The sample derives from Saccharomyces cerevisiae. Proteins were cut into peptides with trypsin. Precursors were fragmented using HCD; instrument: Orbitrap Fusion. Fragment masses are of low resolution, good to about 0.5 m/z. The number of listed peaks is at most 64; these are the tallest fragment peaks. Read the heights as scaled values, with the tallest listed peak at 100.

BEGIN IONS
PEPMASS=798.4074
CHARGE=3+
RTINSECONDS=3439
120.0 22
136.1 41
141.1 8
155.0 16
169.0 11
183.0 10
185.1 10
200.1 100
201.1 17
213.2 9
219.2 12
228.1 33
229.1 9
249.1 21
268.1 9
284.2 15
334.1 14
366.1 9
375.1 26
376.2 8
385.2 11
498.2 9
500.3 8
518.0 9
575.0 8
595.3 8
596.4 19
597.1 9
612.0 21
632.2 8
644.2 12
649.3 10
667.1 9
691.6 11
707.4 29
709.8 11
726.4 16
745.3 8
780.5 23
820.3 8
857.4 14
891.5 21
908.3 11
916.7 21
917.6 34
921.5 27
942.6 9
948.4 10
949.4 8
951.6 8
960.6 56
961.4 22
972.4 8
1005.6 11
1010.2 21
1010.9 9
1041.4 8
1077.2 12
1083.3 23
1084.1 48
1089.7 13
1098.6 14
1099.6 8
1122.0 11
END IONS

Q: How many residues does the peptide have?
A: Its length is 21 residues.

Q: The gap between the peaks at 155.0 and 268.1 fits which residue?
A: The observed gap, 113.1, agrees with the residue mass of leucine or isoleucine (L/I), 113.1.

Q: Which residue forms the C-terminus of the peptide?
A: Lysine, written K.

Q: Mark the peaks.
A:
155.0,y1 +K[Label:13C(6)15N(2)]
268.1,y2 +L
498.2,y4 +DD
597.1,y10++
960.6,y17++
1010.2,y18++ +V
228.1,b2 +NI
375.1,b3 +F
745.3,b7
891.5,b16++
948.4,b17++ +N
366.1,y3-NH3
595.3,y5-NH3
951.6,y17-H2O++
200.1,a2
120.0,immonium F
376.2,b3 isotope

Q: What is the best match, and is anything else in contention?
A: NIFVSPSLTEIDK[Label:13C(6)15N(2)]VDDNDDLK[Label:13C(6)15N(2)]
Estimated confidence: very strong
Other possibilities: none found

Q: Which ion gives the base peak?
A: m/z 200.1 is a2: the first 2 residues (NI), charge 1+, minus CO.

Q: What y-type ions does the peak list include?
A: y1, y2, y4, y10, y17 and y18.

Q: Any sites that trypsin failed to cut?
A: Zero.